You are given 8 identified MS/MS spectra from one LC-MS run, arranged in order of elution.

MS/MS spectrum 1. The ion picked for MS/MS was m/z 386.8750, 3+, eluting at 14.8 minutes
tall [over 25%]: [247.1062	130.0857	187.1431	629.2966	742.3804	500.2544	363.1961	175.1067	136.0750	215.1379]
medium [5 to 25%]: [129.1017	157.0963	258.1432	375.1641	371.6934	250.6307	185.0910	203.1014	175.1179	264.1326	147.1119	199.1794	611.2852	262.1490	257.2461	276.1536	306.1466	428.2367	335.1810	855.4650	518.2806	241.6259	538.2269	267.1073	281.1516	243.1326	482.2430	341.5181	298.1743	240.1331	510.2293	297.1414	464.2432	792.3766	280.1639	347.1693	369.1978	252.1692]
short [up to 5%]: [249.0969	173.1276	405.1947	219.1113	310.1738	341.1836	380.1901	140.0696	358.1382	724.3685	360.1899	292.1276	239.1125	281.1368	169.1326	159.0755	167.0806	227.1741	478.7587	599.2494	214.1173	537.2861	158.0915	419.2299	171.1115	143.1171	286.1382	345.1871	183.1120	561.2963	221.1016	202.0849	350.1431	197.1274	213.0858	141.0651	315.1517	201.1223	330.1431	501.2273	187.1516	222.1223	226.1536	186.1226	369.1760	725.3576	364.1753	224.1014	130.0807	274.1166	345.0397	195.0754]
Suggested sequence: TTTLIEHTSR, firm
Explained peaks:
- 158.0915: y1-NH3
- 175.1067: a2
- 175.1179: y1
- 185.0910: b2-H2O
- 203.1014: b2
- 241.6259: y4-H2O^2
- 250.6307: y4^2
- 262.1490: y2
- 276.1536: a3
- 286.1382: b3-H2O
- 306.1466: y5-H2O^2
- 315.1517: y5^2
- 345.1871: y3-H2O
- 363.1961: y3
- 371.6934: y6^2
- 380.1901: internal IEH
- 419.2299: y7-H2O^2
- 428.2367: y7^2
- 478.7587: y8^2
- 482.2430: y4-H2O
- 500.2544: y4
- 611.2852: y5-H2O
- 629.2966: y5
- 724.3685: y6-H2O
- 725.3576: y6-NH3
- 742.3804: y6
- 855.4650: y7

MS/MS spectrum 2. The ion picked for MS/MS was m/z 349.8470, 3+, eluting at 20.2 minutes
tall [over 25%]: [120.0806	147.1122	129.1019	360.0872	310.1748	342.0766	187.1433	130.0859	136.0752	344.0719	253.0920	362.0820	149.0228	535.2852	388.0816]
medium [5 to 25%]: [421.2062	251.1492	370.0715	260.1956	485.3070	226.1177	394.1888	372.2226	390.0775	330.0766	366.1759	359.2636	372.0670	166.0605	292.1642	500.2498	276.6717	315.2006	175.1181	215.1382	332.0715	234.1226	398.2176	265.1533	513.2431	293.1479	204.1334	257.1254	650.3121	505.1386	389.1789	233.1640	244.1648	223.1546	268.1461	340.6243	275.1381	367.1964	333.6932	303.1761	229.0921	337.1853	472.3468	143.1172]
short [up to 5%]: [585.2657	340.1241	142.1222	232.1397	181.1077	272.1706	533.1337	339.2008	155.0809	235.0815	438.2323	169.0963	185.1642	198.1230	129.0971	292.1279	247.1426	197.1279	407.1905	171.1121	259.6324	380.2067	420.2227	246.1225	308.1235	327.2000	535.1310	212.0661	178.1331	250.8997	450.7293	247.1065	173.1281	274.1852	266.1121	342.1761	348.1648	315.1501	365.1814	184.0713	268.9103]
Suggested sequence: FIHDPQYK, firm
Explained peaks:
- 120.0806: immonium F
- 129.1019: y1-H2O
- 130.0859: y1-NH3
- 136.0752: immonium Y
- 147.1122: y1
- 233.1640: a2
- 257.1254: b4^2
- 259.6324: y4-NH3^2
- 268.1461: y4^2
- 292.1642: y2-H2O
- 293.1479: y2-NH3
- 310.1748: y2
- 366.1759: internal IHD
- 380.2067: b3-H2O
- 389.1789: internal PQY
- 394.1888: y6^2
- 398.2176: b3
- 420.2227: y3-H2O
- 421.2062: y3-NH3
- 438.2323: y3
- 450.7293: y7^2
- 513.2431: b4
- 535.2852: y4
- 650.3121: y5

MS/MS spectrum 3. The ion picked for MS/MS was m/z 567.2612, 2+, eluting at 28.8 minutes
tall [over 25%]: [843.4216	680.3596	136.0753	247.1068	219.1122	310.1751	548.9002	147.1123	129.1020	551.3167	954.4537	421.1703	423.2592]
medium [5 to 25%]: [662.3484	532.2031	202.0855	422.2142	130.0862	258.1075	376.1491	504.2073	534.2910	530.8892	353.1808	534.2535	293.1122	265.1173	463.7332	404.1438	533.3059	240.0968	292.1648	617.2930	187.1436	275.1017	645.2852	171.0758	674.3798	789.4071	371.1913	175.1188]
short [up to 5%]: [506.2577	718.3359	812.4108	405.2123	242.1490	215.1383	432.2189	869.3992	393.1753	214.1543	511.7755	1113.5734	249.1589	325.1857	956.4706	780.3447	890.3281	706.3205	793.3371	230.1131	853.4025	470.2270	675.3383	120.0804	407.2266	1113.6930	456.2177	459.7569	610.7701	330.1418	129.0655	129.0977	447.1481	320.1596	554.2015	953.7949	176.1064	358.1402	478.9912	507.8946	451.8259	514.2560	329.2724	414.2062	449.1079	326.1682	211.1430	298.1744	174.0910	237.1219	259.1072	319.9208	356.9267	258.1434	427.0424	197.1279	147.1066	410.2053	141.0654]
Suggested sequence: (ac)-M(ox)TYEQLYK, firm
Explained peaks:
- 129.1020: y1-H2O
- 130.0862: y1-NH3
- 136.0753: immonium Y
- 147.1123: y1
- 214.1543: internal QL-CO
- 230.1131: internal EQ-CO
- 237.1219: internal TY-CO
- 240.0968: internal EQ-H2O
- 242.1490: internal QL
- 247.1068: internal TY-H2O
- 258.1075: internal EQ
- 265.1173: internal TY
- 275.1017: internal YE-H2O
- 292.1648: y2-H2O
- 293.1122: internal YE
- 310.1751: y2
- 353.1808: internal EQL-H2O
- 371.1913: internal EQL
- 405.2123: internal QLY
- 421.1703: internal YEQ
- 422.2142: y6^2
- 423.2592: y3
- 463.7332: y7-H2O^2
- 533.3059: y4-H2O
- 534.2535: internal YEQL
- 534.2910: y4-NH3
- 551.3167: y4
- 662.3484: y5-H2O
- 680.3596: y5
- 843.4216: y6

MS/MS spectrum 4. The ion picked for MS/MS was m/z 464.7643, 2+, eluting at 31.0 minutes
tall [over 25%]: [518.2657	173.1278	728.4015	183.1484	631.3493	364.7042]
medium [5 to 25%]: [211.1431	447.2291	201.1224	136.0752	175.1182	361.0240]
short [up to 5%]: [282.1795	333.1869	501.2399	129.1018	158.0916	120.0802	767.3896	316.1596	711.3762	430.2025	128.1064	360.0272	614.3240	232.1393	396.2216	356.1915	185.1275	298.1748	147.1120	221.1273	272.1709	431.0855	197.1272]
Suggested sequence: SLPLANTGR, firm
Explained peaks:
- 158.0916: y1-NH3
- 173.1278: a2
- 175.1182: y1
- 183.1484: internal LP-CO
- 185.1275: internal LA
- 201.1224: b2
- 211.1431: internal LP
- 232.1393: y2
- 282.1795: internal PLA
- 298.1748: b3
- 316.1596: y3-NH3
- 333.1869: y3
- 356.1915: y7-NH3^2
- 364.7042: y7^2
- 396.2216: internal PLAN
- 430.2025: y4-NH3
- 447.2291: y4
- 501.2399: y5-NH3
- 518.2657: y5
- 614.3240: y6-NH3
- 631.3493: y6
- 711.3762: y7-NH3
- 728.4015: y7

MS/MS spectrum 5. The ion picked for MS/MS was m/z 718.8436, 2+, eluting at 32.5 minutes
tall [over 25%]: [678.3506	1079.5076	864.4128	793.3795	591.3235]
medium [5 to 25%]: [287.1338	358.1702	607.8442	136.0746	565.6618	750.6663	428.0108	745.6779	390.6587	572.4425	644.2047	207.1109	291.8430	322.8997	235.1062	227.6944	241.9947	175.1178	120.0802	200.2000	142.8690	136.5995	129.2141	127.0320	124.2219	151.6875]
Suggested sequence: ATNANTADSPFTAR, firm
Explained peaks:
- 120.0802: immonium F
- 175.1178: y1
- 287.1338: b3
- 358.1702: b4
- 591.3235: y5
- 678.3506: y6
- 793.3795: y7
- 864.4128: y8
- 1079.5076: y10

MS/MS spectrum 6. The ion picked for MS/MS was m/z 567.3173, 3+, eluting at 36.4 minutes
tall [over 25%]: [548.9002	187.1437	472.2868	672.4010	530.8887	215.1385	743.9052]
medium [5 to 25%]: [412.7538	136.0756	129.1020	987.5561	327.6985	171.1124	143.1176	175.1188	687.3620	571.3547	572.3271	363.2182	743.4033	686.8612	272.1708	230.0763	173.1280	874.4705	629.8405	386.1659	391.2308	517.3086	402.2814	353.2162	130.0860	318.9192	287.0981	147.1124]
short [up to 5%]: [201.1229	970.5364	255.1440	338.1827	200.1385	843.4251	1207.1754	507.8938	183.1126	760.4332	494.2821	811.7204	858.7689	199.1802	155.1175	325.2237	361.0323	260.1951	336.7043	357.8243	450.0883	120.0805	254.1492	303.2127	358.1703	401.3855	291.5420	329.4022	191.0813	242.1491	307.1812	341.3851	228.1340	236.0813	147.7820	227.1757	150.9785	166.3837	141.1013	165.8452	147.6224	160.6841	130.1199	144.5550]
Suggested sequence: TLINDGVLNKDDVKR, firm
Explained peaks:
- 175.1188: y1
- 187.1437: a2
- 215.1385: b2
- 287.0981: internal NDG
- 303.2127: y2
- 358.1703: internal NKD
- 386.1659: internal NDGV
- 402.2814: y3
- 494.2821: y8^2
- 517.3086: y4
- 572.3271: y10^2
- 629.8405: y11^2
- 686.8612: y12^2
- 687.3620: y12^2+i
- 743.4033: y13^2
- 760.4332: y6
- 874.4705: y7
- 970.5364: y8-NH3
- 987.5561: y8

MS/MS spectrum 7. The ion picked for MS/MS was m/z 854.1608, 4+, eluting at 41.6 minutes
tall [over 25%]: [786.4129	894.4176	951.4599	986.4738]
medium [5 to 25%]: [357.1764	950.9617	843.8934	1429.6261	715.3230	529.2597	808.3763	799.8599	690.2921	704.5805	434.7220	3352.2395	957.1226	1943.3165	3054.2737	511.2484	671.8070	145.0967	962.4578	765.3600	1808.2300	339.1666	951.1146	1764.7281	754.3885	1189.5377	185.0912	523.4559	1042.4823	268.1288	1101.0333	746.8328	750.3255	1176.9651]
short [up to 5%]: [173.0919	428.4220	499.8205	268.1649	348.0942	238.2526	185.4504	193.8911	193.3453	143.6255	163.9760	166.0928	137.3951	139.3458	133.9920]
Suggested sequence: TAPSTAPLGSTDNTQALTASVSSSNADNHNNNKK, good
Explained peaks:
- 145.0967: a2
- 173.0919: b2
- 185.0912: internal PS
- 268.1649: internal PLG
- 339.1666: b4-H2O
- 357.1764: b4
- 434.7220: y7^2
- 511.2484: b6-H2O
- 529.2597: b6
- 671.8070: y12^2
- 715.3230: y13^2
- 754.3885: y6
- 799.8599: y15-NH3^2
- 808.3763: y15^2
- 843.8934: y16^2
- 894.4176: y17^2
- 950.9617: y18^2
- 951.4599: y18^2+i
- 962.4578: y28^3
- 986.4738: y19^2
- 1101.0333: y21^2
- 1429.6261: y13

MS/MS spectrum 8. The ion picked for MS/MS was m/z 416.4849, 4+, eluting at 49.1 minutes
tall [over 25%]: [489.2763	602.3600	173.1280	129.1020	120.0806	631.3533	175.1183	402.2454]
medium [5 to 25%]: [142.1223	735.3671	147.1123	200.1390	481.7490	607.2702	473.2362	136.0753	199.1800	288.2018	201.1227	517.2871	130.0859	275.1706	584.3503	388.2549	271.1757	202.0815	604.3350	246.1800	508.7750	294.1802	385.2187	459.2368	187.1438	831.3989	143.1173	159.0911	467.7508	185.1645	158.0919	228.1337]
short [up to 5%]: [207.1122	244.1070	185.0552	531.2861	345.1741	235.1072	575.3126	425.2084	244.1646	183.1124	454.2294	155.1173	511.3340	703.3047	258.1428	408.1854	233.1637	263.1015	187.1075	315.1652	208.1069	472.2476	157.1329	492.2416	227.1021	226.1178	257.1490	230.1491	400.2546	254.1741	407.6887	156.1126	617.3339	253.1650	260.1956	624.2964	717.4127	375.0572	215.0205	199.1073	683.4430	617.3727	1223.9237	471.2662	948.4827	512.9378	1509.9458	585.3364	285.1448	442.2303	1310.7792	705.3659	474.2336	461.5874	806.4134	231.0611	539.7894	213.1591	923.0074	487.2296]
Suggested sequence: KTDFDKNLVLSNIR, firm
Explained peaks:
- 120.0806: immonium F
- 158.0919: y1-NH3
- 173.1280: internal LS-CO
- 175.1183: y1
- 183.1124: internal LS-H2O
- 185.1645: internal LV-CO
- 200.1390: internal NL-CO
- 201.1227: internal LS
- 202.0815: internal SN
- 213.1591: internal LV
- 228.1337: internal NL
- 230.1491: b2
- 235.1072: internal DF-CO
- 263.1015: internal DF
- 271.1757: y2-NH3
- 288.2018: y2
- 315.1652: internal LSN
- 345.1741: b3
- 385.2187: y3-NH3
- 402.2454: y3
- 425.2084: b7^2
- 471.2662: y4-H2O
- 472.2476: y4-NH3
- 473.2362: b8-NH3^2
- 474.2336: b4-H2O
- 481.7490: b8^2
- 489.2763: y4
- 492.2416: b4
- 531.2861: b9^2
- 584.3503: y5-H2O
- 585.3364: y5-NH3
- 602.3600: y5
- 607.2702: b5
- 735.3671: b6
- 831.3989: b7-H2O

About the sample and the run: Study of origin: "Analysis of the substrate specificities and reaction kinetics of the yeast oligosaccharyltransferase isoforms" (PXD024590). The sample originates from Saccharomyces cerevisiae. The study compares the two isoforms of the yeast oligosaccharyltransferase complex, containing either Ost3p or Ost6p, purified from engineered strains that express only one isoform. Mass spectrometry of the purified complexes measured glycosylation site occupancy (after EndoH treatment) and site-specific glycan profiles on the complex glycoproteins Stt3p, Wbp1p and Ost1p. Kinetic assays with synthetic peptides and lipid-linked oligosaccharides were done separately by UPLC. Recorded for this sample: strain: BY4742 derivative; material: purified oligosaccharyltransferase complex; genotype: OST3 complex only (ost6 deletion, OST3 overexpression, OST4-1D4 tag); extract: tryptic peptides, EndoH deglycosylated. Digestion: trypsin. Tandem mass spectra were obtained on Q Exactive by means of HCD fragmentation.